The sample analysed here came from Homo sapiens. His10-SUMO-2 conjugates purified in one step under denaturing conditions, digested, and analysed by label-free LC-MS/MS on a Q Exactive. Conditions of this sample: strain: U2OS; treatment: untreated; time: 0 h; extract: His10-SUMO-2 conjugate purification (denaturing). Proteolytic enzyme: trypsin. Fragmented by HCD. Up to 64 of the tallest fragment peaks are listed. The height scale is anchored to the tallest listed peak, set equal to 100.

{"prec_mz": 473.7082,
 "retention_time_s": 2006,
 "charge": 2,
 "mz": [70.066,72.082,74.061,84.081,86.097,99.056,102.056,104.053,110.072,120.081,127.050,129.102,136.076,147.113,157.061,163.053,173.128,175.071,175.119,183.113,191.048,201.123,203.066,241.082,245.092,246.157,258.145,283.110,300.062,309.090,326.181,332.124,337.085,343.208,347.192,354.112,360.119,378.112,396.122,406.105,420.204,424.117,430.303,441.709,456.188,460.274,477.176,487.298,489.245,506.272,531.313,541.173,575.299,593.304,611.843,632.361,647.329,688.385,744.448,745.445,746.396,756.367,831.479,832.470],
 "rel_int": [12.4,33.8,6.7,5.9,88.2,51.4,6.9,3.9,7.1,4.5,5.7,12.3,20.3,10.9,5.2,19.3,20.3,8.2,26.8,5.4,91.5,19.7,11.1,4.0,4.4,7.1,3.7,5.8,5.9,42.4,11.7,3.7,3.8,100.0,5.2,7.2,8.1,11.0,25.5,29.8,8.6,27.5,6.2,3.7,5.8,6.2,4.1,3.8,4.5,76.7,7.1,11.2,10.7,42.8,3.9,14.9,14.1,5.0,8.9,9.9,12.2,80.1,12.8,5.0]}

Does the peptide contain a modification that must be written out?
Yes, as follows: carbamylation on the N-terminus and oxidation on M1.

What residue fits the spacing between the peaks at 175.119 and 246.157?
That is a gap of 71.038, so it matches alanine (A) (residue mass 71.037).

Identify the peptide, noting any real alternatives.
(carb)-M(ox)YSYPAR [99%]

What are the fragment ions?
70.07 (Imm-P), 104.05 (Imm-M), 136.08 (Imm-Y), 163.05 (a1), 175.12 (y1), 191.05 (b1), 246.16 (y2), 326.18 (y3-NH3), 343.21 (y3), 354.11 (b2), 441.71 (precursor-CH4SO^2+), 489.25 (y4-NH3), 506.27 (y4), 575.30 (y5-H2O), 593.30 (y5), 756.37 (y6)

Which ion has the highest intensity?
You are looking at y3 at m/z 343.208, which corresponds to the last 3 residues (PAR), charge 1+.

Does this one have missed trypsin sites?
None.

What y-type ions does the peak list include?
y1, y2, y3, y4, y5 and y6.

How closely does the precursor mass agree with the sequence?
A theoretical m/z of 473.7080 puts the error at +0.4 ppm.